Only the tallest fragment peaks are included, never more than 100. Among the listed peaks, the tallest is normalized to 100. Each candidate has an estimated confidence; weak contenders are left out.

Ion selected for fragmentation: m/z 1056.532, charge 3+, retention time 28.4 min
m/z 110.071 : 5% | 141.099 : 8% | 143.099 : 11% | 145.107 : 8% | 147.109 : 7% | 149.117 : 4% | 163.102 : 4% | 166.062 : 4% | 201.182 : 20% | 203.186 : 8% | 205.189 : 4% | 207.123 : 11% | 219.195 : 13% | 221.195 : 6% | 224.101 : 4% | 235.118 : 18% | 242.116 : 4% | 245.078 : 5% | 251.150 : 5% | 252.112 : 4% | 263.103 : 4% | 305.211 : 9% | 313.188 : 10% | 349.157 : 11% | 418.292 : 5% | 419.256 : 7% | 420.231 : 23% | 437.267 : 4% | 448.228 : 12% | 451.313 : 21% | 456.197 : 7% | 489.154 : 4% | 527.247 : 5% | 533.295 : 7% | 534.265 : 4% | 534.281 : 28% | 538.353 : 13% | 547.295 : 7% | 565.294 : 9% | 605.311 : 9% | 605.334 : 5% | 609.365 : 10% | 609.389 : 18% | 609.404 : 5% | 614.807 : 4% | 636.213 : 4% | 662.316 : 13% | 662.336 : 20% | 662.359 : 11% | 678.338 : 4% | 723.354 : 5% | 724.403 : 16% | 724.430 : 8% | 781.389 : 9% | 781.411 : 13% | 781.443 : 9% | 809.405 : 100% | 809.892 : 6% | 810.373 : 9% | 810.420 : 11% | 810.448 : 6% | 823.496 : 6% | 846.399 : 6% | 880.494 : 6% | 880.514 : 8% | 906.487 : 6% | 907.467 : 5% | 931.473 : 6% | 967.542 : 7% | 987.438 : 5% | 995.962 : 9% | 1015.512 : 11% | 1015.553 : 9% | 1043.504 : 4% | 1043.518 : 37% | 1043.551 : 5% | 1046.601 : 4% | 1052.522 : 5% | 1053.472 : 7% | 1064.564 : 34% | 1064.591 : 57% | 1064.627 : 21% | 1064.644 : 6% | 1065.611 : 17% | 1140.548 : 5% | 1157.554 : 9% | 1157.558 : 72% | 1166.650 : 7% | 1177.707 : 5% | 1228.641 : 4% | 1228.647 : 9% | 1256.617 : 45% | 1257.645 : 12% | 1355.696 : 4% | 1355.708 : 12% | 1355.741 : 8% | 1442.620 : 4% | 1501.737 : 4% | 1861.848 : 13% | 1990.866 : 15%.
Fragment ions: 451.313 y1 +K(itraq8), 538.353 y2 +S, 609.389 y3 +A, 724.403 y4 +D, 823.496 y5 +V, 880.514 y6 +G, 967.542 y7 +S, 1064.591 y8 +P, 534.281 b2 +(itraq8)-N(deam)N, 605.311 b3 +A, 662.336 b4 +G, 809.405 b5 +F, 1043.518 b7 +PH, 1157.558 b8 +N, 1256.617 b9 +V, 1355.696 b10 +V, 1861.848 b14, 995.962 b15²⁺ +E, 1140.548 b8-NH3, 987.438 b15-NH3²⁺, 1043.504 b16-H2O²⁺, 781.411 a5, 207.123 internal PH-CO, 235.118 internal PH, 245.078 internal DE, 263.103 internal FD, 313.188 internal NVV, 448.228 internal PHNV, 527.247 internal PSGVDA, 547.295 internal PHNVV, 110.071 imm(H), 305.211 intact tag
Best hit: (itraq8)-N(deam)NAGFPHNVVFDEDEIPSGVDASK(itraq8)
Certainty: possible
Competing matches: (itraq8)-NN(deam)AGFPHNVVFDEDEIPSGVDASK(itraq8) (possible)
Measured neutral mass: 3166.574 Da

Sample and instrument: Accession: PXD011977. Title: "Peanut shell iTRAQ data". Sample from Arachis hypogaea. Conditions of this sample: run type: fraction series; material: shell; extract: high-pH reversed-phase peptide fraction; itraq channels: mixed treatment conditions. The peptides come from proteins digested with trypsin. Instrument = TripleTOF 5600.